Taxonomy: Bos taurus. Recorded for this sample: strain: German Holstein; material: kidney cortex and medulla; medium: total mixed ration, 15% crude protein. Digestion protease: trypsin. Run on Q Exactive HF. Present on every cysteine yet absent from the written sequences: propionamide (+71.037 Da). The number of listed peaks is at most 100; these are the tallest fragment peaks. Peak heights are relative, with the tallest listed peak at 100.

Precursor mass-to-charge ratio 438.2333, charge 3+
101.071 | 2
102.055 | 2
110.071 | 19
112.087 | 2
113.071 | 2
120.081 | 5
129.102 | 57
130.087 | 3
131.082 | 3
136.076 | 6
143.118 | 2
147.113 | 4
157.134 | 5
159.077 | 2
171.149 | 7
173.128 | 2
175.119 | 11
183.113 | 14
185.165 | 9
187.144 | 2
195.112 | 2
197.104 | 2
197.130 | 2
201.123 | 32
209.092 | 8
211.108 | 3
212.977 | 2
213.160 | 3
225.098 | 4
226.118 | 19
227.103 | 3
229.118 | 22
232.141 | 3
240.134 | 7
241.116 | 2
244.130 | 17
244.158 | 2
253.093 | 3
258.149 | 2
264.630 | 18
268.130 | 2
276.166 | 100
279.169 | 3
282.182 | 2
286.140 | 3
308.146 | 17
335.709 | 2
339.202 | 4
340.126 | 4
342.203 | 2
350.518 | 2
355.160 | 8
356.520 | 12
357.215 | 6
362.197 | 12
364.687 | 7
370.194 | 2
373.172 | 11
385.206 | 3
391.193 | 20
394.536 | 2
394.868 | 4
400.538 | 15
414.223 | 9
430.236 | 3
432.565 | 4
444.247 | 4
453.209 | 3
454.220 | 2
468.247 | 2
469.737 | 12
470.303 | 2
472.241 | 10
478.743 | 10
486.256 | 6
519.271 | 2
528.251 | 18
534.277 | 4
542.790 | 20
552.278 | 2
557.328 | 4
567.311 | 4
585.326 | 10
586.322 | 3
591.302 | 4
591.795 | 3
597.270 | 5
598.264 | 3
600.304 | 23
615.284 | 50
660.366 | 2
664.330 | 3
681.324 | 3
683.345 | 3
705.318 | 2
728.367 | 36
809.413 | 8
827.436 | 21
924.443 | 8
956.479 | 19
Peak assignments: 147.113 [y1], 131.082 [y2++], 827.436 [y7], 414.223 [y7++], 956.479 [y8], 478.743 [y8++], 542.790 [y9++], 362.197 [y9+++], 229.118 [b2], 357.215 [b3], 486.256 [b4], 129.102 [y1-H2O], 130.087 [y1-NH3], 244.130 [y2-NH3], 373.172 [y3-NH3], 469.737 [y8-H2O++], 534.277 [y9-NH3++], 211.108 [b2-H2O], 339.202 [b3-H2O], 468.247 [b4-H2O], 201.123 [a2], 102.055 [Imm-E], 110.071 [Imm-H]
Putative peptide: VEKEKHATENK (0.99)
PTMs: none
Intensity explained: 34%
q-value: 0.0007
Observed mass: 1311.678 Da
Residues the ladder does not order: V1-E2, K5-E9